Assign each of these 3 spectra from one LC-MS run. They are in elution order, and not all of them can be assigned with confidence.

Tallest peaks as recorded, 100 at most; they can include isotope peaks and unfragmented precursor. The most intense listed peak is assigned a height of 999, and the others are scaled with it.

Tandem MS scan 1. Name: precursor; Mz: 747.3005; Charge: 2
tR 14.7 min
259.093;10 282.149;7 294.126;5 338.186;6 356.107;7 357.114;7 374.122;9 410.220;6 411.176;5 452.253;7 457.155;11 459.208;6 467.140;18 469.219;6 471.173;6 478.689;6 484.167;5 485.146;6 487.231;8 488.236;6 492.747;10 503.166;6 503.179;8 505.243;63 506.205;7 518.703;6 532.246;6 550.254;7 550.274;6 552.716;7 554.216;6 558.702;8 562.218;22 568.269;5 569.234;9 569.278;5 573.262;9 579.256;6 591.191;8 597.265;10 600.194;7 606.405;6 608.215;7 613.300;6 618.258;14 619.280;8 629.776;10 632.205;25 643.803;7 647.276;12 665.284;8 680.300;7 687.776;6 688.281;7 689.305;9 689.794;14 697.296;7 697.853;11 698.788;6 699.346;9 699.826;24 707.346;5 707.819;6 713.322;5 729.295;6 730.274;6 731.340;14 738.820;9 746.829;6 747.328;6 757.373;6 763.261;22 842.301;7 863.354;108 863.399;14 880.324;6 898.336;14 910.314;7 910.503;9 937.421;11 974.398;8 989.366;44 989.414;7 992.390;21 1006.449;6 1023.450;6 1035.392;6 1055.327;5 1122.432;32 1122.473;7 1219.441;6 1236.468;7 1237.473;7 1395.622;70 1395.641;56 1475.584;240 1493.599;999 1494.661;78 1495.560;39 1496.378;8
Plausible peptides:
- EELSHS[Phospho]PEPC[Carbamidomethyl]TK	90%
Modified residues: phosphorylation on S6 and carbamidomethylation on C10
Precursor mass error: -2.7 ppm
Intensity explained: 52%
Fragment matches: b2 259.093, b4 459.208, y8-H3PO4 2+ 469.219, y4-H2O 487.231, y4 505.243, y9-H2O 2+ 552.716, y10-H3PO4 2+ 569.278, y10 2+ 618.258, b6-H3PO4 665.284, y6-H2O 713.322, y6 731.340, b6 763.261, b7-H2O 842.301, y7-H2O 880.324, y7 898.336, y8-H3PO4 937.421, b8 989.366, y8 1035.392, y9 1122.432, prec 1493.599

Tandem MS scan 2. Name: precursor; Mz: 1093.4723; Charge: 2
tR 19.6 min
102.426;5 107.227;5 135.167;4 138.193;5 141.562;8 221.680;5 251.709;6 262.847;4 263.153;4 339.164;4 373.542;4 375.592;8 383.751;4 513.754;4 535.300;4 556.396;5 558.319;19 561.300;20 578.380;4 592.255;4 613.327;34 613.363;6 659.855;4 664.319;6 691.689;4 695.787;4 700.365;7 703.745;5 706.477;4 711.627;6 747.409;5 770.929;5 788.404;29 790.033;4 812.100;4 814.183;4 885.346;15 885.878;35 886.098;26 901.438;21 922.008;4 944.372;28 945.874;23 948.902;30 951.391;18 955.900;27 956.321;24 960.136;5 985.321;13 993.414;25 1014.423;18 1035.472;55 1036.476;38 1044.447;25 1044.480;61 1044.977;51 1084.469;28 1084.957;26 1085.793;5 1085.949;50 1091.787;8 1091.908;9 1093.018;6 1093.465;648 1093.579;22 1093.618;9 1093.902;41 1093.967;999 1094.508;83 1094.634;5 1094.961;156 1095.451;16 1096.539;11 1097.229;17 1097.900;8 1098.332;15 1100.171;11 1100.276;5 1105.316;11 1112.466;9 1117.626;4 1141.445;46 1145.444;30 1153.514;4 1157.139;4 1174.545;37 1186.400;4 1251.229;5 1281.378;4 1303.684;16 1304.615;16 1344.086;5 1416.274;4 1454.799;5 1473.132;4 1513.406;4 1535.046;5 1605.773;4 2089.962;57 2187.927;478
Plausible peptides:
- LSVS[Phospho]SNDTQESGNSSGPSPGAK	35%
- LSVSS[Phospho]NDTQESGNSSGPSPGAK	25%
- LSVSSNDT[Phospho]QESGNSSGPSPGAK	20%
- other	20%
The site of the modification is ambiguous.
Fragment matches for the first candidate: y7 613.327, y8 700.365, y10 901.438, y20 2+ 993.414, prec-H3PO4 2+ 1044.480, prec-H3PO4 2+ isotope 1044.977, prec-H2O 2+ 1084.469, prec-NH3 2+ 1084.957, prec 2+ 1093.465, b10 1141.445, y13 1174.545

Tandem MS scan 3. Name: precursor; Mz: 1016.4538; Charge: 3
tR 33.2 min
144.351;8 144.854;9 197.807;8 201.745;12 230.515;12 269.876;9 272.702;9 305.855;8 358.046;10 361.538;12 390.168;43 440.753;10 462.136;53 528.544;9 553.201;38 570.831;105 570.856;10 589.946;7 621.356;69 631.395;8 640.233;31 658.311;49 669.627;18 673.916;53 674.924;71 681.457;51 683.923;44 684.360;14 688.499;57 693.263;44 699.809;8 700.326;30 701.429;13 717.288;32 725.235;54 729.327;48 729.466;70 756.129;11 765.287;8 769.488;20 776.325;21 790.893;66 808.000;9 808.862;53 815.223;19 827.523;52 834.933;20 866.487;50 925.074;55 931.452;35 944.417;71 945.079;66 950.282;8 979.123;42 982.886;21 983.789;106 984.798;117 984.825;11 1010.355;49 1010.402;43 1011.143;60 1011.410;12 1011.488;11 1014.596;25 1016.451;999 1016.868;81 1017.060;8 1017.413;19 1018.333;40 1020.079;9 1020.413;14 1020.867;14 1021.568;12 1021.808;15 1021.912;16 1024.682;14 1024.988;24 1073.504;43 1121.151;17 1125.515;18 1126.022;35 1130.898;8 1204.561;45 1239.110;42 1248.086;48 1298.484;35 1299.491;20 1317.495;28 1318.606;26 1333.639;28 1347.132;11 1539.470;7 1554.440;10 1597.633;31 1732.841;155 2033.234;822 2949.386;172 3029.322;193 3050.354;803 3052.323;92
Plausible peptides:
- T[Phospho]NSGISSASGGSTEPTT[Phospho]PDSERPAQALLR	15%
- T[Phospho]NSGISSASGGS[Phospho]TEPTTPDSERPAQALLR	10%
- TNS[Phospho]GISSASGGSTEPTT[Phospho]PDSERPAQALLR	10%
- T[Phospho]NSGISSASGGST[Phospho]EPTTPDSERPAQALLR	10%
- other	55%
The site of the modification is ambiguous.
Fragment matches for the first candidate: b5 553.201, y10 2+ 570.831, b6 640.233, b8-H3PO4 700.326, prec-H3PO4 3+ 983.789, prec 3+ 1016.451, y18 2+ 1024.988, y20-NH3 2+ 1073.504, y21 2+ 1125.515, y21 2+ isotope 1126.022, y23 2+ 1204.561, y24 2+ 1248.086, b14-H2O 1298.484, b14-H2O isotope 1299.491, b17-H3PO4 1597.633

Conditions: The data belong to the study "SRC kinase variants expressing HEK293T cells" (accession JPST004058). The sample derives from Homo sapiens. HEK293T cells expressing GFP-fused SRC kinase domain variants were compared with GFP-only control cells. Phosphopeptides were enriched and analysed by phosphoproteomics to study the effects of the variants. Sample details: strain: HEK293T; material: cell lysate; extract: TiO2 phosphopeptide enrichment. Digestion protease: trypsin.